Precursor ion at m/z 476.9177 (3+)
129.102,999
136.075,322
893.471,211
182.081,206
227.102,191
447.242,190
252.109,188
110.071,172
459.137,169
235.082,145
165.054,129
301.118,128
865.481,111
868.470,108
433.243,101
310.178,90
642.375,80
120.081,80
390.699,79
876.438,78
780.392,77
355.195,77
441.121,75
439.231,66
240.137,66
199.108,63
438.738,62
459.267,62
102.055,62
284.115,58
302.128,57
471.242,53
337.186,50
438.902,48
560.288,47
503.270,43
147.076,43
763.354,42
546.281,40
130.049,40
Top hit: NHFRPAGLPEKY (confidence 90%)
PTMs: none | Elemental formula: C66H97N19O17 | Monoisotopic mass: 1427.7310 Da | Precursor error: +0.2 ppm | Share of listed intensity explained: 53% | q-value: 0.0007
Peak annotations: immonium E = 102.055, immonium H = 110.071, immonium F = 120.081, immonium Y = 136.075, y2-NH3++ = 147.076, y1 = 182.081, int PE-CO = 199.108, int PE = 227.102, b2-NH3 = 235.082, b2 = 252.109, y2 = 310.178, int PEK-H2O = 337.186, int PEK = 355.195, b7++ = 390.699, y11+++ = 438.902, b8++ = 447.242, precursor-NH3+++ = 471.242, b10++ = 560.288, b7-NH3 = 763.354, b7 = 780.392, a8 = 865.481, b8-NH3 = 876.438, b8 = 893.471

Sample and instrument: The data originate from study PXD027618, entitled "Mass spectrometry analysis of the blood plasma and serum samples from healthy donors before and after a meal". Organism: Homo sapiens. Sample details: material: blood serum; clinical group: healthy; extract: endogenous peptides (below 10 kDa ultrafiltrate, C18 desalted). Protease digestion: not performed. Instrument of acquisition: Q Exactive HF.